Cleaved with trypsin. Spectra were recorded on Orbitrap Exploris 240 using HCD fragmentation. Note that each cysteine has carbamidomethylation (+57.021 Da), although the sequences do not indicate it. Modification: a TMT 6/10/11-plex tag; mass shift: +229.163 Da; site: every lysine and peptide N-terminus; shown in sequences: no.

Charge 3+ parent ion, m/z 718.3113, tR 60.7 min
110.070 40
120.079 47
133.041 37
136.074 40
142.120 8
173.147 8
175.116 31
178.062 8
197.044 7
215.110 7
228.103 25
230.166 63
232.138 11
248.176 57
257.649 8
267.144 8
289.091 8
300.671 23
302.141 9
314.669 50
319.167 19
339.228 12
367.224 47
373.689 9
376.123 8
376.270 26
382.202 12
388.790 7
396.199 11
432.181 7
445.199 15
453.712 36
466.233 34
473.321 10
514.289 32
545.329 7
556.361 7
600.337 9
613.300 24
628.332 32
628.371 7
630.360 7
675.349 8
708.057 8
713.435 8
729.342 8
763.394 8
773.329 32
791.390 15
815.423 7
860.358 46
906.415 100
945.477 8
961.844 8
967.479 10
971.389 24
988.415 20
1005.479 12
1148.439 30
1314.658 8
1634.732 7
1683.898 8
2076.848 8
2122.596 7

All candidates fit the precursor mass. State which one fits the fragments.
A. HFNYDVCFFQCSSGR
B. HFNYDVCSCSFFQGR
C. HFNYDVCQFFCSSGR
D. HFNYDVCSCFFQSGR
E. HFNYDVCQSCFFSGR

Answer E: HFNYDVCQSCFFSGR. b and y ions that find a matching peak: 14 for A, 13 for B, 15 for C, 14 for D and 18 for E.

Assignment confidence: 99%
Annotated peaks: {"110.070": "H immonium", "120.079": "F immonium", "133.041": "C(cam) immonium", "136.074": "Y immonium", "175.116": "y1", "215.110": "y2-NH3", "230.166": "intact tag", "232.138": "y2", "257.649": "b2²⁺", "289.091": "internal-CQ", "302.141": "y3-NH3", "314.669": "b3²⁺", "319.167": "y3", "339.228": "a1", "367.224": "b1", "376.123": "internal-CQS", "396.199": "b4²⁺", "445.199": "b5-NH3²⁺", "453.712": "b5²⁺", "466.233": "y4", "514.289": "b2", "600.337": "a3", "613.300": "y5", "628.332": "b3", "763.394": "a4", "773.329": "y6", "791.390": "b4", "860.358": "y7", "906.415": "b5", "971.389": "y8-NH3", "988.415": "y8", "1005.479": "b6", "1148.439": "y9"}